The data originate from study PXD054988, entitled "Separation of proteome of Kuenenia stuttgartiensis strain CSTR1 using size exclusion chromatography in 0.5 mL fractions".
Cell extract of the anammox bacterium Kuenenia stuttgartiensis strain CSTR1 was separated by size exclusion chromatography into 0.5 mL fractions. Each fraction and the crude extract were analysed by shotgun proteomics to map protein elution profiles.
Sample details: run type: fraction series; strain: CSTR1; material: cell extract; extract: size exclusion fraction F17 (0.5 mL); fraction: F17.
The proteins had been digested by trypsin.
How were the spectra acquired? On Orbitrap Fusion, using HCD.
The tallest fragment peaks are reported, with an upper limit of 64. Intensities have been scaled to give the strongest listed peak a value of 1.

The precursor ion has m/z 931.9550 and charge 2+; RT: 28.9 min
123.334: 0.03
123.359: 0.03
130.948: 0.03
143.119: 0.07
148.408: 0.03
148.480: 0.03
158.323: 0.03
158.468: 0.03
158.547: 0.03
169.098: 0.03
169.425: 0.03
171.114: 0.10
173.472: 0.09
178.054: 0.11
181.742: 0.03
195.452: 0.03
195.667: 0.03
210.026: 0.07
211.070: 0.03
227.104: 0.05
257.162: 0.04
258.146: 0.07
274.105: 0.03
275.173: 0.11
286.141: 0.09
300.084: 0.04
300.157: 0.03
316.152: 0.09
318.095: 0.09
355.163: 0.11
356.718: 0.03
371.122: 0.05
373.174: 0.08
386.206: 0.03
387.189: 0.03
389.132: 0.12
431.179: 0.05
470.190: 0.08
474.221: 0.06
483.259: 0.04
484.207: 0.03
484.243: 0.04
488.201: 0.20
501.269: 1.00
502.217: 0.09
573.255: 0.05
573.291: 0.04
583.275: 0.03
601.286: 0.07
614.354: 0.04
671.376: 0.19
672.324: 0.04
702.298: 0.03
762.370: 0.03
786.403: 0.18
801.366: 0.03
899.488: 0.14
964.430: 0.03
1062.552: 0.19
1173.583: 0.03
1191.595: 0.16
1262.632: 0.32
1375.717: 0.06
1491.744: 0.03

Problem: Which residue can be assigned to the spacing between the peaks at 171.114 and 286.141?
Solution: Observed difference: 115.027. Matching residue: aspartate (D). Residue mass: 115.027.

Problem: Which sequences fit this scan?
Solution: VADSDIAEYLDGLPEQK 0.99

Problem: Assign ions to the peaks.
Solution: y(2) +QK at 275.173; y(4) +PE at 501.269; y(5) +L at 614.354; y(6) +G at 671.376; y(7) +D at 786.403; y(8) +L at 899.488; y(9) +Y at 1062.552; y(10) +E at 1191.595; y(11) +A at 1262.632; y(12) +I at 1375.717; b(2) +VA at 171.114; b(3) +D at 286.141; b(4) +S at 373.174; b(5) +D at 488.201; b(6) +I at 601.286; b(7) +A at 672.324; b(8) +E at 801.366; b(9) +Y at 964.430; y(2)-H2O at 257.162; y(3)-H2O at 386.206; y(3)-NH3 at 387.189; y(4)-H2O at 483.259; y(4)-NH3 at 484.243; y(10)-H2O at 1173.583; b(4)-H2O at 355.163; b(5)-H2O at 470.190; b(6)-H2O at 583.275; a(2) at 143.119; a(3) at 258.146; a(6) at 573.291; int(PE) at 227.104; int(ADS) at 274.105; int(DSD-H2O) at 300.084; int(DIA) at 300.157; int(SDI) at 316.152; int(DSD) at 318.095; int(ADSD) at 389.132; int(DSDI) at 431.179